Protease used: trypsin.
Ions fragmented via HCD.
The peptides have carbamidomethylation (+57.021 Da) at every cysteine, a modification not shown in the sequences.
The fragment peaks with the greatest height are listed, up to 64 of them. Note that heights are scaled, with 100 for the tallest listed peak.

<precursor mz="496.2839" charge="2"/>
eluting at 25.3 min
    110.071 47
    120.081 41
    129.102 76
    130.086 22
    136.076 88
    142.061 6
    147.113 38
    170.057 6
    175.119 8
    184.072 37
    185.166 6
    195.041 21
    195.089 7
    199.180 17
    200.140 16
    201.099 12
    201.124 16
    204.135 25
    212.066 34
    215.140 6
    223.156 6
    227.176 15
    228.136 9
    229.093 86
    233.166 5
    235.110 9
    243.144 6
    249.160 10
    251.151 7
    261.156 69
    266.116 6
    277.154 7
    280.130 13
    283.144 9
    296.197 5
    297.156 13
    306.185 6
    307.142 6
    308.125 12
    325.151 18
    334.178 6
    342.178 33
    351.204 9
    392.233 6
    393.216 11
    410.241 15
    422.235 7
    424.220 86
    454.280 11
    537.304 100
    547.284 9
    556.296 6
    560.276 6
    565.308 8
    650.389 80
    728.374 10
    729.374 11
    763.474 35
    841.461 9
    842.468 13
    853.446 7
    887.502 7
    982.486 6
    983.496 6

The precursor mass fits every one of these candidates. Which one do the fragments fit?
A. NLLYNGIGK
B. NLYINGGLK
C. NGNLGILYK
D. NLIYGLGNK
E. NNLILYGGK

Best fit: E
The matched b and y ions number 3 for A, 2 for B, 1 for C, 3 for D and 9 for E.

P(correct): 98%
Marked peaks:
129.102: y1-H2O+
130.086: y1-NH3+
136.076: imm. Y
147.113: y1+
199.180: internal LI-CO
200.140: internal NL-CO
201.099: a2+
204.135: y2+
212.066: b2-NH3+
227.176: internal LI
228.136: internal NL
229.093: b2+
243.144: y3-H2O+
249.160: internal LY-CO
261.156: y3+
277.154: internal LY
325.151: b3-NH3+
334.178: internal LYG
342.178: b3+
424.220: y4+
537.304: y5+
650.389: y6+
763.474: y7+